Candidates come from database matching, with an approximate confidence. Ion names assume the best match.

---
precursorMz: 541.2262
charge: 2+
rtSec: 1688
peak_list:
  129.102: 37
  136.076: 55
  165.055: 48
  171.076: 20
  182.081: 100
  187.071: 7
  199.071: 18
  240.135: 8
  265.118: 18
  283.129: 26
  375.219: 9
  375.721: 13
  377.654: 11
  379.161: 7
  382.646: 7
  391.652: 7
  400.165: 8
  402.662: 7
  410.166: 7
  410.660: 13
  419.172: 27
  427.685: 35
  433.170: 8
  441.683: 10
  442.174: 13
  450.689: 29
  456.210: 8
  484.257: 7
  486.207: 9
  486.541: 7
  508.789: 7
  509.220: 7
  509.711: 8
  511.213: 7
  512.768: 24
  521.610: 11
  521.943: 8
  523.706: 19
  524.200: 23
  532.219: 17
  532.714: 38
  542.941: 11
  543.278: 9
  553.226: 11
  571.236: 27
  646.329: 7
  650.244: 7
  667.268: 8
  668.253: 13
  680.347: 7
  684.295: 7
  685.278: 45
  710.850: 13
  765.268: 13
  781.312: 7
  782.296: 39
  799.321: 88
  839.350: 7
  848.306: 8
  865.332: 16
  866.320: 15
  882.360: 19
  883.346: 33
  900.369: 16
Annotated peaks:
182.08,y1
283.13,y2
511.21,y4
199.07,b2
456.21,b4
571.24,b5
685.28,b6
799.32,b7
400.17,b7++
900.37,b8
450.69,b8++
265.12,y2-H2O
379.16,y3-H2O
553.23,b5-H2O
667.27,b6-H2O
668.25,b6-NH3
781.31,b7-H2O
782.30,b7-NH3
391.65,b7-NH3++
882.36,b8-H2O
883.35,b8-NH3
441.68,b8-H2O++
442.17,b8-NH3++
171.08,a2
532.22,prec-H2O++
532.71,prec-NH3++
136.08,immonium Y
Sequence: [Gln->pyro-Glu]-QSEKDNNTY, very high, 99%
Modified residues: cyclisation to pyroglutamate on the N-terminus | Molecular formula: C44H64N12O20 | Calculated mass: 1080.4360 Da | Error: +1.7 ppm | Share of listed intensity explained: 58% | Cleavages seen: 6 of 8 | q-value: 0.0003 | Source protein: Immunoglobulin superfamily member 6 (IGSF6, O95976) | Organism: Homo sapiens | Precursor neutral mass: 1080.438 Da | Stretches of unproven order: Q1-S2, E3-K4

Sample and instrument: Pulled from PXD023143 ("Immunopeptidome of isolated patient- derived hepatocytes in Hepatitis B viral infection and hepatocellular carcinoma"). Organism: Homo sapiens. Sample conditions: extract: HLA-I bound peptides (immunoprecipitation). Measurement was carried out with no protease digestion. Tandem mass spectra were obtained on Orbitrap Fusion Lumos by means of HCD fragmentation.